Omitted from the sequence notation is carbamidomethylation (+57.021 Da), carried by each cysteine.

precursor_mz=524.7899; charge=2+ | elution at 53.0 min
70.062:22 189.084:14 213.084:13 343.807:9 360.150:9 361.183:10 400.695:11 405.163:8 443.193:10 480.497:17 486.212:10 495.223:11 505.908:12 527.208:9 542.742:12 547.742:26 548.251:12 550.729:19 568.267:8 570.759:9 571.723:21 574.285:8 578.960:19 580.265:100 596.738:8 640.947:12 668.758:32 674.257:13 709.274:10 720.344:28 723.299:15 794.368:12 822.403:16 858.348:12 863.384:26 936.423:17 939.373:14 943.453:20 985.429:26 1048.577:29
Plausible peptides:
1. LIQDFIGSR [60%]
Observed mass: 1047.565 Da
Fragment assignments:
70.062 22 ?
189.084 14 ?
213.084 13 ?
343.807 9 ?
360.150 9 ?
361.183 10 ?
400.695 11 ?
405.163 8 ?
443.193 10 ?
480.497 17 ?
486.212 10 ?
495.223 11 ?
505.908 12 ?
527.208 9 ?
542.742 12 ?
547.742 26 ?
548.251 12 ?
550.729 19 ?
568.267 8 ?
570.759 9 ?
571.723 21 ?
574.285 8 ?
578.960 19 ?
580.265 100 ?
596.738 8 ?
640.947 12 ?
668.758 32 ?
674.257 13 ?
709.274 10 ?
720.344 28 ?
723.299 15 ?
794.368 12 ?
822.403 16 y7
858.348 12 ?
863.384 26 ?
936.423 17 ?
939.373 14 ?
943.453 20 ?
985.429 26 ?
1048.577 29 precursor

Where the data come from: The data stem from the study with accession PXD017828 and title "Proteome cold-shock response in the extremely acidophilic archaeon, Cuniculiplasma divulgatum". The sample under study is from Cuniculiplasma divulgatum. Experimental condition: strain: S5 (JCM 30642T); material: cells; medium: modified DSMZ medium 88. The proteins underwent trypsin digestion.